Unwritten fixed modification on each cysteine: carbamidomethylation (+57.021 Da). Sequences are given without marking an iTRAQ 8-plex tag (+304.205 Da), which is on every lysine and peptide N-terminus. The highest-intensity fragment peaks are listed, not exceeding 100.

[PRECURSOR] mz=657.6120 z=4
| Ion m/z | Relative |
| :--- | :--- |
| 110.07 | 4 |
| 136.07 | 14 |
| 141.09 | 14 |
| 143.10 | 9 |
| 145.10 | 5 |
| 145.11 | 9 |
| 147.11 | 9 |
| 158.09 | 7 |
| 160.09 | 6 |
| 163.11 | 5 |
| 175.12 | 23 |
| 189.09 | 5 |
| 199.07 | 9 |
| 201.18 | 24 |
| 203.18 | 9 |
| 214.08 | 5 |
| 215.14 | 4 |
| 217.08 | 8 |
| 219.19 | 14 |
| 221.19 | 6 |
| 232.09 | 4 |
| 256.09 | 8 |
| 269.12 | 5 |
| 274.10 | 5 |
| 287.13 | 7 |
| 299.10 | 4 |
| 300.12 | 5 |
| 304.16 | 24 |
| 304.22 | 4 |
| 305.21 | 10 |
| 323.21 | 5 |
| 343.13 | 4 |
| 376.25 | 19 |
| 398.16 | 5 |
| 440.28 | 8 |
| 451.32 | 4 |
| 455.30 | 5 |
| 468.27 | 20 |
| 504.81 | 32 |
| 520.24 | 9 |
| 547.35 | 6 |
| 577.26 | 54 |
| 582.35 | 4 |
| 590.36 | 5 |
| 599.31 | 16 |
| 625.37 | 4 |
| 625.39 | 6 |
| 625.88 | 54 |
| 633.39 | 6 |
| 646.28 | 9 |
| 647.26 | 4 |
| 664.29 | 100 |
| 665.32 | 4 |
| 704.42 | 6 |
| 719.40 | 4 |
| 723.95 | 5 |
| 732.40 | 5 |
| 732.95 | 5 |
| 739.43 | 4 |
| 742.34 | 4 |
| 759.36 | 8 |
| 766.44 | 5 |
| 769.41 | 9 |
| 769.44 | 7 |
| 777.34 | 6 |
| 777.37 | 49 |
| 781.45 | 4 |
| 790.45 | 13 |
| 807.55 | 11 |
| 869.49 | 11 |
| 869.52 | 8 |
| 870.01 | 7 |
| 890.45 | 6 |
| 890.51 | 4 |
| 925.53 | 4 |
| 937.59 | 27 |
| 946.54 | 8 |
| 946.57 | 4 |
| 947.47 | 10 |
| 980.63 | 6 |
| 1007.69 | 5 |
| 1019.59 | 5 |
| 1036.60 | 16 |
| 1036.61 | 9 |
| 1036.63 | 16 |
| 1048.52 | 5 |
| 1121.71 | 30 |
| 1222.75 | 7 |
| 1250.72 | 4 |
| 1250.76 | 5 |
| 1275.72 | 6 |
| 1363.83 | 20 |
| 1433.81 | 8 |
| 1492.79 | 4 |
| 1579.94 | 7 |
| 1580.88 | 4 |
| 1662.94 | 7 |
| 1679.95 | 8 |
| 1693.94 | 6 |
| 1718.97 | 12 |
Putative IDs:
1) AKEALELTDTGLLSGSEER: confident, 99%
Chemical formula: C98[13C]14H191N29[15N]2O40 | Mass error: -3.3 ppm | Share of listed intensity explained: 55% | Bond coverage: 16 of 18 | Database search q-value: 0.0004 | Taxon: Mus musculus
Peak identities:
175.12 → y1
304.16 → y2
520.24 → y4
577.26 → y5
664.29 → y6
777.37 → y7
890.45 → y8
947.47 → y9
1048.52 → y10
376.25 → b1
937.59 → b3
504.81 → b4 2+
1121.71 → b5
1250.76 → b6
625.88 → b6 2+
1363.83 → b7
732.95 → b8 2+
1579.94 → b9
790.45 → b9 2+
869.49 → b11 2+
287.13 → y2-NH3
646.28 → y6-H2O
647.26 → y6-NH3
759.36 → y7-H2O
723.95 → b8-H2O 2+
781.45 → b9-H2O 2+
1662.94 → b10-H2O
1222.75 → a6
189.09 → int TD-CO
199.07 → int TD-H2O
214.08 → int SGS-H2O
217.08 → int TD
232.09 → int SGS
274.10 → int DTG

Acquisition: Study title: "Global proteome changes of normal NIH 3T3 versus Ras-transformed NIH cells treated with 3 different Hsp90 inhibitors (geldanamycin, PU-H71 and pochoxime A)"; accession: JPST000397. Organism of origin: Mus musculus. Experimental condition: material: cultured fibroblast cells; time: 24 h treatment; medium: DMEM with 10% fetal bovine serum; mixed in run: normal NIH-3T3 and Ras-transformed NIH-3T3 cells treated with vehicle (DMSO), geldanamycin, PU-H71 or pochoxime A. Protease for the digest: trypsin. Analysis was carried out on TripleTOF 5600.